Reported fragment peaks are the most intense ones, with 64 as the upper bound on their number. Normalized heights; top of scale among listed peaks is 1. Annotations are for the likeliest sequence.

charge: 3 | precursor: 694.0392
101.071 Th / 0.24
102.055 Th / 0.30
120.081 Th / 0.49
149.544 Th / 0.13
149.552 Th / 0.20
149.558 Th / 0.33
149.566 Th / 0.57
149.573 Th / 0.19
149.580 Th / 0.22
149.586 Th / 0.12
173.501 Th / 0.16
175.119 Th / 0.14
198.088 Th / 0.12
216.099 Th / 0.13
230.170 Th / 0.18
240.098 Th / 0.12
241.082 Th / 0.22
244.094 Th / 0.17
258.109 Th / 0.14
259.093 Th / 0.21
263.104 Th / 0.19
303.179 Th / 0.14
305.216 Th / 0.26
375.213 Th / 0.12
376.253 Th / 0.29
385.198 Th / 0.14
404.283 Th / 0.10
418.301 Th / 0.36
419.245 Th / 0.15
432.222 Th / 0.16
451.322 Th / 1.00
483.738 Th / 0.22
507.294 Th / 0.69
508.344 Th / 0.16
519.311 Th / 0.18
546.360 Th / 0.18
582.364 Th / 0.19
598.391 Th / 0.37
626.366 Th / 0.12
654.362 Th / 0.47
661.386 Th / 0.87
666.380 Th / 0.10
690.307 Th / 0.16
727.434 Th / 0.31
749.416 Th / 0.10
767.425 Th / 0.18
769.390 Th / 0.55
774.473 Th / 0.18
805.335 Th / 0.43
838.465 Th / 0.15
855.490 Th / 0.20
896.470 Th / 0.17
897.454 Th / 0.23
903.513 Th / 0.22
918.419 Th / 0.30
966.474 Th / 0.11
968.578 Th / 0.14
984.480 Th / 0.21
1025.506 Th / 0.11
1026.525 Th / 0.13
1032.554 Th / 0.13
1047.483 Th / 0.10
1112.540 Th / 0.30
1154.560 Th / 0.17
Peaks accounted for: 451.322 -> y1 | 598.391 -> y2 | 727.434 -> y3 | 855.490 -> y4 | 968.578 -> y5 | 376.253 -> b1 | 507.294 -> b2 | 654.362 -> b3 | 769.390 -> b4 | 897.454 -> b5 | 984.480 -> b6 | 1112.540 -> b7 | 838.465 -> y4-NH3 | 419.245 -> y4-H2O++ | 966.474 -> b6-H2O | 626.366 -> a3 | 101.071 -> Imm-Q | 102.055 -> Imm-E | 120.081 -> Imm-F | 305.216 -> whole tag
Top hit: (+304.21)-AMFDQSQIQEFK(+304.21) [very high]
Mods: a TMTpro tag on the N-terminus and a TMTpro tag on K12; Share of listed intensity explained: 43%; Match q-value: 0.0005; Termini: one end was not made by the enzyme; Stretches of unproven order: none

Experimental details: The analysed material came from Mus musculus. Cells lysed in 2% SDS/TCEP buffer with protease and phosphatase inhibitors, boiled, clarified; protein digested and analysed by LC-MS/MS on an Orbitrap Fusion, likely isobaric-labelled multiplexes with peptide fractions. Cleaved with trypsin. Fragmentation by HCD; spectra measured on Orbitrap Fusion.